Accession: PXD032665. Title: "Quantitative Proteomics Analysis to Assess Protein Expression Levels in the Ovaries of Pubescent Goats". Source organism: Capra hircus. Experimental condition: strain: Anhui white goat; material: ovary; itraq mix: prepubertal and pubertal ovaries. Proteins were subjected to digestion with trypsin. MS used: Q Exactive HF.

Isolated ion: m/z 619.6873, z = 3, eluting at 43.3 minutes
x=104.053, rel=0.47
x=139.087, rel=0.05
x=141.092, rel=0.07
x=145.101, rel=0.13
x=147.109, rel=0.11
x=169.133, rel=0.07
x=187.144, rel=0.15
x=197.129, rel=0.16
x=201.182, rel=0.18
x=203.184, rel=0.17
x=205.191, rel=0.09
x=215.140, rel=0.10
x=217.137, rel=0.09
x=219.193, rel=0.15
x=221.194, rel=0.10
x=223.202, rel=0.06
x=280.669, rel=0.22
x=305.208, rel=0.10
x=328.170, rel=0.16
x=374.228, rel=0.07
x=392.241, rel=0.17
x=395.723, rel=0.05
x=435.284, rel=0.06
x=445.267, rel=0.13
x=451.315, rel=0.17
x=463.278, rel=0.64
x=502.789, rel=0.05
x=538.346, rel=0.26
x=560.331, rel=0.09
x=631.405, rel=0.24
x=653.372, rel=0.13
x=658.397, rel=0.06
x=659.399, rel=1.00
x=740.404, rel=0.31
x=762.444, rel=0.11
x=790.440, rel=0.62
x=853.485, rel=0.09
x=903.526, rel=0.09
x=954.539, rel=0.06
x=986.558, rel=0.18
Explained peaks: y(1) +K[+304.2054] (451.315), y(2) +S (538.346), y(3) +D (653.372), y(4) +S (740.404), y(5) +L (853.485), y(6) +T (954.539), b(1) +[+304.2054]-S (392.241), b(2) +A (463.278), b(3) +P (560.331), b(4) +V (659.399), b(5) +M (790.440), b(6) +L (903.526), b(2)-H2O (445.267), b(7)-H2O (986.558), a(2) (435.284), a(4) (631.405), a(5) (762.444), int(PV-CO) (169.133), int(PV) (197.129), int(PVM) (328.170), immonium M (104.053), whole tag (305.208)
Assignment: [+304.2054]-SAPVMLTLSDSK[+304.2054]
Reliability: confident, 99%
Molecular formula: C67[13C]14H141N19[15N]2O25S
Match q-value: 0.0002
Order not fixed by the main ion series: none